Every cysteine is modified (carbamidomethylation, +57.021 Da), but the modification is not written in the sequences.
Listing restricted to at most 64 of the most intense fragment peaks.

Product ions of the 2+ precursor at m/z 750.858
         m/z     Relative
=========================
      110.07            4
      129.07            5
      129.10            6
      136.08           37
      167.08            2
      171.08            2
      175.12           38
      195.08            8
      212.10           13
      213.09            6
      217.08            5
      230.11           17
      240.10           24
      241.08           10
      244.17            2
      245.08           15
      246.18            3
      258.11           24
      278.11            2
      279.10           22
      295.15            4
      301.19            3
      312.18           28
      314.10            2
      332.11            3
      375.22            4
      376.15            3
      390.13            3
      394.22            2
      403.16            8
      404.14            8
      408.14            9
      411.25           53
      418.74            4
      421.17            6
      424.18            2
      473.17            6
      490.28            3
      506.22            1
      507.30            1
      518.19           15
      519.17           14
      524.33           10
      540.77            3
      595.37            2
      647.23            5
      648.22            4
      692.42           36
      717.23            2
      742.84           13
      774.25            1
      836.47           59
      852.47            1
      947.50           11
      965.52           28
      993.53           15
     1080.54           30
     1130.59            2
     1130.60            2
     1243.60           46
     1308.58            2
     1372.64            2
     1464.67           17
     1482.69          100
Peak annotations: 110.07 [H immonium], 136.08 [Y immonium], 175.12 [y1], 217.08 [internal-ES], 230.11 [a2], 240.10 [b2-H2O], 241.08 [b2-NH3], 245.08 [internal-DE], 258.11 [b2], 279.10 [internal-YD], 295.15 [y2-NH3], 312.18 [y2], 314.10 [internal-DES-H2O], 332.11 [internal-DES], 375.22 [y7++], 390.13 [internal-EYD-H2O], 394.22 [y3-NH3], 403.16 [b3-H2O], 404.14 [b3-NH3], 408.14 [internal-EYD], 411.25 [y3], 418.74 [y8++], 421.17 [b3], 507.30 [y4-NH3], 518.19 [b4-H2O], 519.17 [b4-NH3], 524.33 [y4], 540.77 [y10++], 595.37 [y5], 647.23 [b5-H2O], 648.22 [b5-NH3], 692.42 [y6], 836.47 [y8], 947.50 [y9-H2O], 965.52 [y9], 1080.54 [y10], 1243.60 [y11], 1308.58 [b12-H2O], 1372.64 [y12]
Best candidate: QEYDESGPAIVHR
Estimated confidence: 99%
Modified residues: none | Molecular formula: C64H97N19O23 | Monoisotopic mass: 1499.7005 Da | Protein's organism: Nematostella vectensis | Observed mass: 1499.701 Da | Order not shown by the fragments: none

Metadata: Origin (species): Nematostella vectensis. enzyme=trypsin. Note that the instrument was Q Exactive. The software merged each recognised isotope cluster into one peak at charge 1.